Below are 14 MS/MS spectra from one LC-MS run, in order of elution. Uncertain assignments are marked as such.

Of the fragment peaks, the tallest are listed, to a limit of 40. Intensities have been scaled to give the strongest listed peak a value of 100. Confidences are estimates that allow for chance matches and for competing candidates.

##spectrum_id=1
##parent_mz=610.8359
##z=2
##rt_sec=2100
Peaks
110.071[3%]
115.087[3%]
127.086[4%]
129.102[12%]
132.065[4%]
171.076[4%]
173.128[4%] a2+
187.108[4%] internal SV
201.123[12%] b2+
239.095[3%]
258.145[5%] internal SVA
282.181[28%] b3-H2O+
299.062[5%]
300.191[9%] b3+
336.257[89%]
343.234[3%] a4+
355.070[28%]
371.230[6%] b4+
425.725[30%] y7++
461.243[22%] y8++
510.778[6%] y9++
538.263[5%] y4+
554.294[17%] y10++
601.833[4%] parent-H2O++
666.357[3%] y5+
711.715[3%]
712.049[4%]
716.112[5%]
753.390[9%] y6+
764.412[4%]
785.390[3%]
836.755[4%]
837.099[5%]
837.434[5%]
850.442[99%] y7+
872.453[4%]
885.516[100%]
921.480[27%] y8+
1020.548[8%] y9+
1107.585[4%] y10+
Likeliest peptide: LSVAPSKAREY - very high, 99%
Theoretical neutral mass: 1219.6561 Da
Precursor error: +1.0 ppm

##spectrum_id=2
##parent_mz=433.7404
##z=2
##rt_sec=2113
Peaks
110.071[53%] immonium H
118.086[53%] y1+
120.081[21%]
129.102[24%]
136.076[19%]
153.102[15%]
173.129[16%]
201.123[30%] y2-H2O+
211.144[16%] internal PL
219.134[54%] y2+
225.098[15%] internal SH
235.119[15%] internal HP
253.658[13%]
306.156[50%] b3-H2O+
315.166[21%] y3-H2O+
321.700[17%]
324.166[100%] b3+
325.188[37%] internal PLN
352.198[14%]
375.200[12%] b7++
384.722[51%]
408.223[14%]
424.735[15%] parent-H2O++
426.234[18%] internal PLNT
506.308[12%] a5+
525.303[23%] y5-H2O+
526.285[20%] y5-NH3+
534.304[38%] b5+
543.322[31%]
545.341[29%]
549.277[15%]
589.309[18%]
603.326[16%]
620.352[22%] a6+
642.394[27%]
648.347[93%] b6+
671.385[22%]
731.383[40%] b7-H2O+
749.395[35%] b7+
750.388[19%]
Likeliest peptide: VSHPLNTV - moderate, 80%; alternatively something else - very low, 20%

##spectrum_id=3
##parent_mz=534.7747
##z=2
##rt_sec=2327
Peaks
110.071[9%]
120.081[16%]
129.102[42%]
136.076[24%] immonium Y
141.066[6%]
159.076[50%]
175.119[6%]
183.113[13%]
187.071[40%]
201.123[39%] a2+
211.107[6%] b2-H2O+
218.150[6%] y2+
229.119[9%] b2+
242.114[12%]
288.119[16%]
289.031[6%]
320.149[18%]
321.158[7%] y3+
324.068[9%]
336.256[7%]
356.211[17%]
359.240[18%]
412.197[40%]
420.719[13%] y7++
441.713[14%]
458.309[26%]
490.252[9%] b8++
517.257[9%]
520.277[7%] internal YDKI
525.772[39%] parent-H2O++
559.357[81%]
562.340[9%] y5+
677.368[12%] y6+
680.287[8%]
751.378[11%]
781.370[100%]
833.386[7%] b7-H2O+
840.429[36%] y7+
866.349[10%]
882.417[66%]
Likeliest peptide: EVYDKICKA - very high, 98%
Theoretical neutral mass: 1067.5321 Da
Precursor error: +2.5 ppm

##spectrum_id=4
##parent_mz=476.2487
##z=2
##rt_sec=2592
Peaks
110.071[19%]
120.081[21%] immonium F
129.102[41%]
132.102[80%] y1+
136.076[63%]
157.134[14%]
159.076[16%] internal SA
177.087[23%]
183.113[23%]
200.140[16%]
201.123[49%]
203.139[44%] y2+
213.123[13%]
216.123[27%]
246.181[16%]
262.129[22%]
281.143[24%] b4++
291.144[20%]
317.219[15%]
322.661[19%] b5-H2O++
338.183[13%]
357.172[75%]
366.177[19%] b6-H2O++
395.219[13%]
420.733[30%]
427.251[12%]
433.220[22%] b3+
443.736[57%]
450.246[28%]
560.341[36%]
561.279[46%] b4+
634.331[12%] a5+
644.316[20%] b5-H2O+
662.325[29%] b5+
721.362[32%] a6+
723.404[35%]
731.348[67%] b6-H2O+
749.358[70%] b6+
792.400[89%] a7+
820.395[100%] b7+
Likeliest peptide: REFQTSAI - high, 85%; alternatively something else - very low, 15%
Theoretical neutral mass: 950.4821 Da
Precursor error: +0.7 ppm

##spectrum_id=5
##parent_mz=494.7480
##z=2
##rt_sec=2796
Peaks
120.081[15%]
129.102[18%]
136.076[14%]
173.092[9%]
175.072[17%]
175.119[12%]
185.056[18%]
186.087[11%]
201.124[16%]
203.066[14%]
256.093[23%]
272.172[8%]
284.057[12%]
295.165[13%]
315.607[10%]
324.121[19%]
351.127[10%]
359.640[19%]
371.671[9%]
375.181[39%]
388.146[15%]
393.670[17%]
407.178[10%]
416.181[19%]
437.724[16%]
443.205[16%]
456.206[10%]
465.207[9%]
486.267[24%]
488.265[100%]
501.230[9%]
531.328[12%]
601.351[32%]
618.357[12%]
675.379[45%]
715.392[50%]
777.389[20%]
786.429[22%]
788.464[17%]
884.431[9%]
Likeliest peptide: none found

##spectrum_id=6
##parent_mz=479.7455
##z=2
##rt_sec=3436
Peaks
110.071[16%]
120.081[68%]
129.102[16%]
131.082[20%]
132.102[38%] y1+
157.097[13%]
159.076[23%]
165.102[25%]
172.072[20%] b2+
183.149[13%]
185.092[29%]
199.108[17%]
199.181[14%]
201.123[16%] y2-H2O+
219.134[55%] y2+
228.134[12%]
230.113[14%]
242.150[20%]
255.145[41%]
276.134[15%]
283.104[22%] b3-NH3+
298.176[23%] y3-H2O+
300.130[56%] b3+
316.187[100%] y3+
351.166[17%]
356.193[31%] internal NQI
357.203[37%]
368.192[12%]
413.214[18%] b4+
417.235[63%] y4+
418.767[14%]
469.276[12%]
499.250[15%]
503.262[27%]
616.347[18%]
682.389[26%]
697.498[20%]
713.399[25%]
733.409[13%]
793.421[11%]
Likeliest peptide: GNQIETPSI - very high, 99%
Theoretical neutral mass: 957.4767 Da
Precursor error: -0.3 ppm

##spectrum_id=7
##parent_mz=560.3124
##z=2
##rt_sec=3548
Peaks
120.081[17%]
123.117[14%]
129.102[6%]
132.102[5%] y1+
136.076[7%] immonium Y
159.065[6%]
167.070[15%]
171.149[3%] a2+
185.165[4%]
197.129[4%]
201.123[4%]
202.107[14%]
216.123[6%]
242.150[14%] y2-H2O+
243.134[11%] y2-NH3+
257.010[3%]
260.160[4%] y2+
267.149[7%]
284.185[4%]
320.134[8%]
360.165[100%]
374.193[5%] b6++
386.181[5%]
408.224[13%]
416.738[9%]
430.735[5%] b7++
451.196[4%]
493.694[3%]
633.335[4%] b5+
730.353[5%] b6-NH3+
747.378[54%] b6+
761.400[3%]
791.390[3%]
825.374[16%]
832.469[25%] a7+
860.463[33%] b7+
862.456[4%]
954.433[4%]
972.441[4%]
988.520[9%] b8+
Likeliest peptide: VVRDYNLQL - high, 90%
Theoretical neutral mass: 1118.6084 Da
Precursor error: +1.6 ppm

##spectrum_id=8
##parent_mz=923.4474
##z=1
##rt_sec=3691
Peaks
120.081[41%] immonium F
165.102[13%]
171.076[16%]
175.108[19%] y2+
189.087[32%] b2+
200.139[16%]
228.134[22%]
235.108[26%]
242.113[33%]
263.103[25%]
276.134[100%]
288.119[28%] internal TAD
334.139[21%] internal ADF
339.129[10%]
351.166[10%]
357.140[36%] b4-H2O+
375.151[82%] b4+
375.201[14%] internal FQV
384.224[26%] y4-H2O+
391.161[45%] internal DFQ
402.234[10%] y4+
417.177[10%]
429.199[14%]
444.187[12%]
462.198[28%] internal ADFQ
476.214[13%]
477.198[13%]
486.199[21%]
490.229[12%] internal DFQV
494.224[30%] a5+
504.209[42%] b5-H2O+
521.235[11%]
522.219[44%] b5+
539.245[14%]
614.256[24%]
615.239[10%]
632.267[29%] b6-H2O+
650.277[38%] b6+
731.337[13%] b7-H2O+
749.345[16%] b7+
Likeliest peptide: STADFQVGV - high, 95%
Theoretical neutral mass: 922.4396 Da
Precursor error: +0.6 ppm

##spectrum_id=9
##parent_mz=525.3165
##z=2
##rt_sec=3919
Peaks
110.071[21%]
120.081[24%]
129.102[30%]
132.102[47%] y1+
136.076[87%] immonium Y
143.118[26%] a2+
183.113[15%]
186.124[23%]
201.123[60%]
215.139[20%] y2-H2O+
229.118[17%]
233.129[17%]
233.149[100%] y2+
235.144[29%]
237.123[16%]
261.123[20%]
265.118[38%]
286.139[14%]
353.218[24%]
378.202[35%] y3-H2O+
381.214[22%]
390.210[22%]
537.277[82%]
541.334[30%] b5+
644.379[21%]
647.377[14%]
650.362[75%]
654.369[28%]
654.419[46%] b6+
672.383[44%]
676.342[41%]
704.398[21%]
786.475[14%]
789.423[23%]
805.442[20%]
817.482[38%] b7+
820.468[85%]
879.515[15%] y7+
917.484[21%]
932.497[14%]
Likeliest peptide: VAKEIIYTL - moderate, 75%; alternatively SLINLIYTI - very low, 20%
The fragments do not clearly separate these candidates.

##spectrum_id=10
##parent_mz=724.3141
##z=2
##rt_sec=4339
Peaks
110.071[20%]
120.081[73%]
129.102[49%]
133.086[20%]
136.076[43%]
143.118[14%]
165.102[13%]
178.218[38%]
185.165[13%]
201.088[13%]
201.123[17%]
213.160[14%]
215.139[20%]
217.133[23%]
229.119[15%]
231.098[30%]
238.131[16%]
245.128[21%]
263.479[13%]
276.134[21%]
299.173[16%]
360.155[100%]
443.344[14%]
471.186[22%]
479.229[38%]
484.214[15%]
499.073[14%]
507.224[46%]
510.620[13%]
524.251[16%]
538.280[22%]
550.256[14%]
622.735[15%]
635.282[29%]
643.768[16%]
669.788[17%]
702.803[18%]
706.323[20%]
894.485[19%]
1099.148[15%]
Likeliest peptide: none found

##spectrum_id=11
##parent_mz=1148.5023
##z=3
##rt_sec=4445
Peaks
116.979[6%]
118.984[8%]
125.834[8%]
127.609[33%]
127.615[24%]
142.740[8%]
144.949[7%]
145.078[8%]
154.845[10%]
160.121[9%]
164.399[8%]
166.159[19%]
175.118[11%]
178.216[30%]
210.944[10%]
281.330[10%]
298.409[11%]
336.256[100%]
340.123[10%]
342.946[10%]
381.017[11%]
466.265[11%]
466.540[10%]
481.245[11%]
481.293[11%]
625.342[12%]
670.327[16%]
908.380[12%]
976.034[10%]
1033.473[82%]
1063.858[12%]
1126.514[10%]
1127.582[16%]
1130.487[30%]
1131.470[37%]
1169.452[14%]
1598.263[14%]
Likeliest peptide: no reliable match

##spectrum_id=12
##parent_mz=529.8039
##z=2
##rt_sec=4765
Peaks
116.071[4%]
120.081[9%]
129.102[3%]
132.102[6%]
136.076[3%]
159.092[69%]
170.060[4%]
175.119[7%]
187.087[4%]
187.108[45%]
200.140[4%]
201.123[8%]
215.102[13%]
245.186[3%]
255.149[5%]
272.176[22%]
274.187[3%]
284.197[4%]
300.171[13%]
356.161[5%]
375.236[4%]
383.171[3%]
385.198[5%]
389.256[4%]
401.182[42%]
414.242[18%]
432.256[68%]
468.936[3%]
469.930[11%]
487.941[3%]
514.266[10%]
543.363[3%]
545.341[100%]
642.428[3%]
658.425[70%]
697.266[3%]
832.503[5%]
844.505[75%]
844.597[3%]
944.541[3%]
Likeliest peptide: no peptide assigned

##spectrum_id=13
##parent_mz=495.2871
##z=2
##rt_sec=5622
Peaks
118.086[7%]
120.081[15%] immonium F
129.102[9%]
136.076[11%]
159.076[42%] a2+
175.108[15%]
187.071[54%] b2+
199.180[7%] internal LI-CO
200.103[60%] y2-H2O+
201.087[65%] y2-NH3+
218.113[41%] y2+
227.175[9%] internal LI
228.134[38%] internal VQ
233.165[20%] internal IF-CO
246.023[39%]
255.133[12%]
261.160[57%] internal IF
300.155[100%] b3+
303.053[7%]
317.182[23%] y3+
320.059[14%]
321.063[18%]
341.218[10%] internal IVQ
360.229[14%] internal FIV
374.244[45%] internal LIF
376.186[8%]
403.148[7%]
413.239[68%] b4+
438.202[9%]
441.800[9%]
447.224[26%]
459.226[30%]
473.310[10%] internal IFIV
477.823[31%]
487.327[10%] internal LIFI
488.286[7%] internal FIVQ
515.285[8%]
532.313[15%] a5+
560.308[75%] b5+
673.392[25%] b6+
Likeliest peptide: DALIFIVQA - very high, 98%
Theoretical neutral mass: 988.5593 Da
Precursor error: +0.3 ppm

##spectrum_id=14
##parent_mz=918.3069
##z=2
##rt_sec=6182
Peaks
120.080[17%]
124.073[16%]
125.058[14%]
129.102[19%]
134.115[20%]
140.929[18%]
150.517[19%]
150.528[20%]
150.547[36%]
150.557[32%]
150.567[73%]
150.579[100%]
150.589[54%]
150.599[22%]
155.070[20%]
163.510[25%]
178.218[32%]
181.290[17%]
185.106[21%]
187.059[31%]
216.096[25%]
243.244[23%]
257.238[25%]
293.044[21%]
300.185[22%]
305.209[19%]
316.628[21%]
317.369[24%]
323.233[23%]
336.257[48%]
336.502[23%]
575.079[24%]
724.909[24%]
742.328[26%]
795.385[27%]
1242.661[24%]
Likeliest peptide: no reliable match

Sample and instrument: The sample material stems from Homo sapiens. Sample details: extract: HLA-I bound peptides (immunoprecipitation). The peptides were not produced by a protease digestion step. Fragment spectra were generated by HCD and measured on Orbitrap Fusion Lumos.